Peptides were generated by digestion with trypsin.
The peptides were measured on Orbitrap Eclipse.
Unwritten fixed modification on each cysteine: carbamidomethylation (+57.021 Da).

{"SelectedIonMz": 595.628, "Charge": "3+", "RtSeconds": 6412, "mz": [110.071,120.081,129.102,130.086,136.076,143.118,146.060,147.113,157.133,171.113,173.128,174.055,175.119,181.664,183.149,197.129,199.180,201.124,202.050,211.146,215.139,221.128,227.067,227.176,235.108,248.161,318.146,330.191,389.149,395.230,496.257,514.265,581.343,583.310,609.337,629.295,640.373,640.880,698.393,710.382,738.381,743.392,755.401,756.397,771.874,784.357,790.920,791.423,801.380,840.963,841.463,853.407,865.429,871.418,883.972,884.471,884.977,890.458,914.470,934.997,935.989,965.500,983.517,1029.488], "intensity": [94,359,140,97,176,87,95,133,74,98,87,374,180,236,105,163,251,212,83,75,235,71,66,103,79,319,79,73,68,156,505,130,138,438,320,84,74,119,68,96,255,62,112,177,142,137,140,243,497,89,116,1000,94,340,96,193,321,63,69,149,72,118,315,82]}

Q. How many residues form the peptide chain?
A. The peptide has 14 residues.

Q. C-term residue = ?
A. Lysine [K].

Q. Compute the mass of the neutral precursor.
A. A neutral mass of 1783.862 Da follows from (m/z − 1.00728) × 3.

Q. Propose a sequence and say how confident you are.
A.
1) ELDRLEDIW(+31.99)STFTK, fairly confident, 90%

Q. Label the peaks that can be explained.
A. 120.081 F immonium, 129.102 y1-H2O, 130.086 y1-NH3, 147.113 y1, 215.139 a2, 248.161 y2, 395.230 y3, 496.257 b4-H2O, 514.265 b4, 583.310 y5, 609.337 b5-H2O, 738.381 b6-H2O, 756.397 b6, 771.874 y12++, 784.357 y6-NH3, 801.380 y6, 853.407 b7-H2O, 871.418 b7, 914.470 y7, 1029.488 y8

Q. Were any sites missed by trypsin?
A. Cleavage was missed after R4, for a total of 1.

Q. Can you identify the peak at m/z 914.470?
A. m/z 914.470 = y7; the last 7 residues (IWSTFTK), charge 1+.